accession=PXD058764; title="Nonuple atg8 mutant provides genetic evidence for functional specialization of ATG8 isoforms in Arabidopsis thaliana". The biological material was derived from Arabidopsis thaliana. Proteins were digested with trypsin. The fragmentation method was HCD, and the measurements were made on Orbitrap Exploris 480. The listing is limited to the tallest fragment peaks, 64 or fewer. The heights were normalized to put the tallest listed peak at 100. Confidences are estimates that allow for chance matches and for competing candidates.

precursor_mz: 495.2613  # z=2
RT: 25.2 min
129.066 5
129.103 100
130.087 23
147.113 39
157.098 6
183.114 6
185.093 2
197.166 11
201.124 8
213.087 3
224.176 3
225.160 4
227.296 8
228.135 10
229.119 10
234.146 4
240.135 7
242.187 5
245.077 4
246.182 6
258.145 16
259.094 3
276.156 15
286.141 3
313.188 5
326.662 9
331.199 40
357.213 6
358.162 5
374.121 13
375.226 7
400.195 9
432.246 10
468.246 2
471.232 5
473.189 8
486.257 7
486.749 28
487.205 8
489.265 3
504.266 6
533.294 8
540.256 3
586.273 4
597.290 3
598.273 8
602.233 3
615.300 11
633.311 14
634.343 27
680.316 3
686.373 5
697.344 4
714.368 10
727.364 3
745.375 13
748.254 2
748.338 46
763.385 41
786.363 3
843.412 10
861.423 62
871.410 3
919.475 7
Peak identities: y1 +K (147.113), y2 +E (276.156), y3 +V (375.226), y4 +E (504.266), y5 +E (633.311), y6 +D (748.338), y7 +L (861.423), b2 +KL (242.187), b3 +D (357.213), b4 +E (486.257), b5 +E (615.300), b6 +V (714.368), b7 +E (843.412), y1-H2O (129.103), y1-NH3 (130.087), y2-H2O (258.145), b2-H2O (224.176), b2-NH3 (225.160), b4-H2O (468.246), b5-H2O (597.290), b5-NH3 (598.273), b6-NH3 (697.344), a6 (686.373), parent-NH3^2 (486.749), int(LD-CO) (201.124), int(LD) (229.119), int(DE) (245.077), int(EE) (259.094), int(LDE) (358.162), int(DEE) (374.121), int(DEEV) (473.189), int(LDEE) (487.205)
ID: KLDEEVEK - 0.99
PTMs: none
Molecular formula: C42H72N10O17
Backbone bonds with an ion: 7 of 7
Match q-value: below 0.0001
Observed mass: 988.508 Da
Stretches of unproven order: none